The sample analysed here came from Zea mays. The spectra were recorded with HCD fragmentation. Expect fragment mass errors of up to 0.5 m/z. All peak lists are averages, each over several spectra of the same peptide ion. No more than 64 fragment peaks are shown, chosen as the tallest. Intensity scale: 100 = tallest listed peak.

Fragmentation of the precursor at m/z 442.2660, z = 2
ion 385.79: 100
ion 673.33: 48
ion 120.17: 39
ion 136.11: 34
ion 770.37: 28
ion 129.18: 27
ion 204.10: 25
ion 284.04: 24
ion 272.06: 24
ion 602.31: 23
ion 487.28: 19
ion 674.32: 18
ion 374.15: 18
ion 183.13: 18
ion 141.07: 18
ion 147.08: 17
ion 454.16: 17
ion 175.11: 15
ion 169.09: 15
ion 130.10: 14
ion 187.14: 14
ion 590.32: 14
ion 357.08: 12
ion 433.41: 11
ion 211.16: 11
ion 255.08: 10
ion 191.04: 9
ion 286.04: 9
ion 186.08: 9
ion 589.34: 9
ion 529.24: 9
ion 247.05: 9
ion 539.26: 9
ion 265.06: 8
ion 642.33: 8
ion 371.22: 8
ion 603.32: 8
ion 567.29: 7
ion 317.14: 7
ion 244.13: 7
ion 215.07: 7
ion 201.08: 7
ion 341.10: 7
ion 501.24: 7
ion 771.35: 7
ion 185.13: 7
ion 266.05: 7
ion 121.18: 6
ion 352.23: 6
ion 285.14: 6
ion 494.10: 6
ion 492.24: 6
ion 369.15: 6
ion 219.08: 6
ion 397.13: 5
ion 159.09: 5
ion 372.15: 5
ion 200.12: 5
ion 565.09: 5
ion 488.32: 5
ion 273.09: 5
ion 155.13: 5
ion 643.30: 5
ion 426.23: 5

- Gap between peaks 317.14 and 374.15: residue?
  A gap of 57.01 fits glycine (G), residue mass 57.02.

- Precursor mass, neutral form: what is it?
  882.517 Da, where the mass equals 2 times (m/z − 1.00728).

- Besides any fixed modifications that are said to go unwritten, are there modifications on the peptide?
  No reportable modification.

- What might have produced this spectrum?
  LPADLGIGK
Match confidence: firm

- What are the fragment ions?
  y1: 147.08
a2: 183.13
y2-H2O: 186.08
y2: 204.10
b2: 211.16
y5^2: 244.13
y3: 317.14
a4: 369.15
y4: 374.15
y8^2: 385.79
b4: 397.13
prec-H2O^2: 433.41
y5: 487.28
y5 M+1: 488.32
b5-H2O: 492.24
a6: 539.26
b6: 567.29
y6: 602.31
y6 M+1: 603.32
y7: 673.33
y7 M+1: 674.32
y8: 770.37
y8 M+1: 771.35